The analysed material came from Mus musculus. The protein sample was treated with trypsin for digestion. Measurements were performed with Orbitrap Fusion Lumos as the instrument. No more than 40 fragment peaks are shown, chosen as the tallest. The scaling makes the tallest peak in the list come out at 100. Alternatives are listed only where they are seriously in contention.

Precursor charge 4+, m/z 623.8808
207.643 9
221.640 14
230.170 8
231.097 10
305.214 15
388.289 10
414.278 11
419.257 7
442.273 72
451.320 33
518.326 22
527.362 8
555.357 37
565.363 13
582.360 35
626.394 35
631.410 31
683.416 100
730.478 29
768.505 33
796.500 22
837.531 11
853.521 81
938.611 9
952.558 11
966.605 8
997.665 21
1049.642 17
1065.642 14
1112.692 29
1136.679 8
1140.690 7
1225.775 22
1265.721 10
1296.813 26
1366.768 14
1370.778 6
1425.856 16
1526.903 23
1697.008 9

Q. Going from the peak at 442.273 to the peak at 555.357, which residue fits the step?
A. Taking the difference yields 113.084, in agreement with leucine or isoleucine (L/I), residue mass 113.084.

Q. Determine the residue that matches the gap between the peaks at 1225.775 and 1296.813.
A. A residue mass of 71.037, that of alanine (A), matches the observed gap of 71.038.

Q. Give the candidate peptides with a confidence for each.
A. [TMTpro]-HLAGLGLTEAIDK[TMTpro]NK[TMTpro] (confidence 99%)

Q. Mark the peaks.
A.
  451.320 y_1
  565.363 y_2
  997.665 y_3
  1112.692 y_4
  1225.775 y_5
  1296.813 y_6
  1425.856 y_7
  1526.903 y_8
  1697.008 y_10
  442.273 b_1
  221.640 b_1^2+
  555.357 b_2
  626.394 b_3
  683.416 b_4
  796.500 b_5
  853.521 b_6
  966.605 b_7
  1049.642 b_8-H2O
  414.278 a_1
  527.362 a_2
  768.505 a_5
  938.611 a_7
  231.097 internal-TE
  305.214 cleaved tag

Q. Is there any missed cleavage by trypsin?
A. Yes; the enzyme missed 1, after K13.

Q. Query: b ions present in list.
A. b1, b2, b3, b4, b5, b6 and b7.

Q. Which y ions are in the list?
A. y1, y2, y3, y4, y5, y6, y7, y8 and y10.

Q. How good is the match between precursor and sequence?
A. Calc. m/z 623.8809, error -0.1 ppm.